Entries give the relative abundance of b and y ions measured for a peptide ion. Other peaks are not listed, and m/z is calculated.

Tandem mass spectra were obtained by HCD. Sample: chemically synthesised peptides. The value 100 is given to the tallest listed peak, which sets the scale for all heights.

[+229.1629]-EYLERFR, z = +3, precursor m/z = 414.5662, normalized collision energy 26
175.119 ... 28 y1,
239.648 ... 49 y3++,
322.187 ... 21 y2,
359.213 ... 42 b1,
360.711 ... 4 y5++,
442.243 ... 49 y6++,
460.756 ... 35 b5++,
478.288 ... 4 y3,
522.276 ... 100 b2,
534.290 ... 15 b6++,
635.360 ... 32 b3,
764.403 ... 21 b4

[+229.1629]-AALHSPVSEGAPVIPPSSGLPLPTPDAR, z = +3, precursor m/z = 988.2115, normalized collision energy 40
175.119 ... 29 y1,
181.095 ... 4 y3++,
246.156 ... 95 y2,
301.207 ... 14 b1,
311.697 ... 25 b4++,
355.213 ... 52 b5++,
372.244 ... 49 b2,
403.740 ... 25 b6++,
453.274 ... 37 b7++,
458.236 ... 8 y4,
485.328 ... 81 b3,
496.790 ... 8 b8++,
561.311 ... 13 b9++,
589.822 ... 64 b10++,
622.387 ... 76 b4,
625.341 ... 28 b11++,
656.336 ... 27 y6,
702.878 ... 12 y14++,
709.419 ... 100 b5,
769.420 ... 5 y7,
806.472 ... 5 b6,
866.473 ... 71 y8,
905.541 ... 13 b7,
1036.579 ... 11 y10,
1121.615 ... 7 b9,
1123.611 ... 9 y11,
1178.637 ... 13 b10,
1210.643 ... 18 y12,
1249.674 ... 22 b11,
1307.695 ... 27 y13,
1404.748 ... 82 y14,
1445.795 ... 6 b13,
1517.832 ... 6 y15,
1713.953 ... 7 y17

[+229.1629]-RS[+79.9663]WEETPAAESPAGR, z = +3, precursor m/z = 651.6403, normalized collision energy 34
175.119 ... 25 y1,
193.639 ... 6 b1++,
200.619 ... 3 y4++,
232.140 ... 3 y2,
244.135 ... 3 y5++,
277.138 ... 18 b2++,
303.178 ... 2 y3,
386.271 ... 6 b1,
400.230 ... 24 y4,
428.220 ... 39 y9++,
434.699 ... 51 b4++,
478.743 ... 13 y10++,
487.262 ... 66 y5,
499.221 ... 61 b5++,
549.745 ... 24 b6++,
598.271 ... 13 b7++,
616.305 ... 37 y6,
633.789 ... 19 b8++,
669.308 ... 8 b9++,
687.342 ... 47 y7,
733.829 ... 5 b10++,
758.379 ... 39 y8,
855.432 ... 100 y9,
956.480 ... 25 y10,
1085.522 ... 11 y11,
1214.565 ... 4 y12

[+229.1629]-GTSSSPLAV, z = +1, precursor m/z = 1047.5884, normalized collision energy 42
118.086 ... 2 y1,
189.123 ... 5 y2,
287.192 ... 56 b1,
302.207 ... 3 y3,
388.239 ... 67 b2,
399.260 ... 5 y4,
475.271 ... 89 b3,
562.303 ... 100 b4,
573.324 ... 2 y6,
649.335 ... 70 b5,
746.388 ... 4 b6,
859.472 ... 10 b7,
930.509 ... 3 b8

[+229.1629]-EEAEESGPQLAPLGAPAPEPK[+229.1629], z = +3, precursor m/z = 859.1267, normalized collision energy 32
237.168 ... 2 y2++,
350.216 ... 26 y4++,
359.213 ... 3 b1,
376.276 ... 14 y1,
385.734 ... 2 y5++,
434.260 ... 14 y6++,
469.779 ... 3 y7++,
473.328 ... 100 y2,
488.255 ... 5 b2,
559.292 ... 8 b3,
602.371 ... 5 y3,
603.358 ... 17 y10++,
638.877 ... 2 y11++,
688.335 ... 16 b4,
699.424 ... 69 y4,
770.461 ... 8 y5,
817.378 ... 28 b5,
867.514 ... 87 y6,
904.410 ... 23 b6,
938.551 ... 4 y7,
961.431 ... 44 b7,
995.572 ... 13 y8,
1186.542 ... 14 b9,
1205.709 ... 20 y10,
1299.627 ... 9 b10,
1370.664 ... 18 b11

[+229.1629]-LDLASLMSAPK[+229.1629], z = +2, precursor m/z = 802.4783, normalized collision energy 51
343.254 ... 17 b1,
376.276 ... 14 y1,
458.281 ... 100 b2,
473.328 ... 27 y2,
544.366 ... 3 y3,
571.365 ... 24 b3,
631.398 ... 2 y4,
642.402 ... 23 b4,
729.434 ... 20 b5,
842.518 ... 4 b6,
973.559 ... 1 b7

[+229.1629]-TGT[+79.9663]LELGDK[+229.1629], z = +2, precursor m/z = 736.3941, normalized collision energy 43
331.218 ... 33 b1,
376.276 ... 100 y1,
388.239 ... 17 b2,
491.303 ... 8 y2,
548.324 ... 20 y3,
661.408 ... 19 y4,
790.451 ... 8 y5,
903.535 ... 6 y6

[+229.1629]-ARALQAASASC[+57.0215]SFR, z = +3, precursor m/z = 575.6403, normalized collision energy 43
175.119 ... 100 y1,
229.158 ... 57 b2++,
264.676 ... 15 b3++,
285.129 ... 2 y4++,
301.207 ... 13 b1,
321.218 ... 18 b4++,
322.187 ... 16 y2,
328.645 ... 2 y5++,
385.248 ... 58 b5++,
409.219 ... 18 y3,
420.766 ... 34 b6++,
456.285 ... 39 b7++,
457.308 ... 5 b2,
499.801 ... 58 b8++,
528.346 ... 3 b3,
535.319 ... 33 b9++,
569.250 ... 12 y4,
578.835 ... 21 b10++,
641.430 ... 9 b4,
656.282 ... 23 y5,
658.851 ... 4 b11++,
702.367 ... 3 b12++,
712.857 ... 1 y13++,
727.319 ... 17 y6,
769.488 ... 6 b5,
775.901 ... 4 b13++,
814.351 ... 30 y7,
840.525 ... 3 b6,
885.388 ... 21 y8,
911.562 ... 3 b7,
956.425 ... 17 y9,
998.594 ... 3 b8,
1069.632 ... 1 b9,
1084.484 ... 6 y10,
1156.664 ... 1 b10,
1197.568 ... 3 y11,
1268.605 ... 2 y12

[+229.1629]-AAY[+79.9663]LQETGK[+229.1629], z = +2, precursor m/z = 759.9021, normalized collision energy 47
301.207 ... 100 b1,
372.244 ... 94 b2,
376.276 ... 67 y1,
433.297 ... 32 y2,
534.345 ... 25 y3,
615.274 ... 49 b3,
663.387 ... 13 y4,
728.358 ... 14 b4,
791.446 ... 8 y5,
856.417 ... 7 b5,
904.530 ... 7 y6

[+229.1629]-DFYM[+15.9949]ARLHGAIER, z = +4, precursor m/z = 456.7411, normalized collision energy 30
175.119 ... 33 y1,
209.126 ... 11 y3++,
244.645 ... 6 y4++,
273.156 ... 4 y5++,
304.162 ... 33 y2,
341.533 ... 4 y9+++,
341.685 ... 11 y6++,
345.197 ... 46 b1,
390.545 ... 2 y10+++,
398.227 ... 2 y7++,
417.246 ... 81 y3,
427.220 ... 39 b8+++,
444.900 ... 4 y11+++,
446.227 ... 39 b9+++,
469.906 ... 17 b10+++,
476.278 ... 9 y8++,
488.283 ... 41 y4,
492.266 ... 100 b2,
493.922 ... 6 y12+++,
511.796 ... 63 y9++,
515.255 ... 31 b6++,
545.304 ... 98 y5,
571.797 ... 33 b7++,
585.314 ... 31 y10++,
640.326 ... 24 b8++,
655.329 ... 37 b3,
666.846 ... 4 y11++,
668.837 ... 11 b9++,
682.363 ... 4 y6,
704.356 ... 11 b10++,
740.380 ... 4 y12++

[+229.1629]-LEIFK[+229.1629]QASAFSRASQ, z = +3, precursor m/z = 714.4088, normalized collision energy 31
147.076 ... 49 y1,
234.108 ... 35 y2,
305.146 ... 5 y3,
343.254 ... 60 b1,
472.297 ... 64 b2,
545.357 ... 71 b5++,
548.279 ... 11 y5,
585.381 ... 29 b3,
609.387 ... 82 b6++,
644.905 ... 100 b7++,
688.421 ... 76 b8++,
695.347 ... 23 y6,
705.389 ... 47 y11++,
723.940 ... 94 b9++,
732.449 ... 15 b4,
766.384 ... 24 y7,
778.923 ... 41 y12++,
797.474 ... 38 b10++,
835.465 ... 58 y13++,
853.416 ... 47 y8,
899.986 ... 62 y14++,
924.453 ... 38 y9,
1052.512 ... 23 y10

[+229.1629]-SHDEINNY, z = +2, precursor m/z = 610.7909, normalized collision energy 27
182.081 ... 5 y1,
296.124 ... 27 y2,
349.669 ... 53 b4++,
406.211 ... 39 b5++,
410.167 ... 22 y3,
454.261 ... 8 b2,
463.232 ... 96 b6++,
520.254 ... 100 b7++,
523.251 ... 2 y4,
569.288 ... 17 b3,
698.331 ... 47 b4,
811.415 ... 60 b5,
925.458 ... 42 b6,
1039.501 ... 3 b7

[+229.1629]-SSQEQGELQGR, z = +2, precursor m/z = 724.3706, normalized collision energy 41
175.119 ... 100 y1,
232.140 ... 26 y2,
317.202 ... 51 b1,
360.199 ... 21 y3,
404.234 ... 40 b2,
473.283 ... 56 y4,
532.293 ... 57 b3,
602.326 ... 9 y5,
659.347 ... 29 y6,
661.335 ... 68 b4,
787.406 ... 42 y7,
789.394 ... 39 b5,
846.415 ... 45 b6,
916.448 ... 23 y8,
975.458 ... 93 b7,
1044.507 ... 16 y9,
1088.542 ... 17 b8,
1131.539 ... 29 y10

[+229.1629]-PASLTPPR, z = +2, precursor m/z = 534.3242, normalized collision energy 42
175.119 ... 100 y1,
272.172 ... 16 y2,
369.224 ... 93 y3,
398.260 ... 37 b2,
470.272 ... 35 y4,
485.292 ... 96 b3,
583.356 ... 12 y5,
598.376 ... 95 b4,
670.388 ... 21 y6,
699.424 ... 100 b5,
741.425 ... 21 y7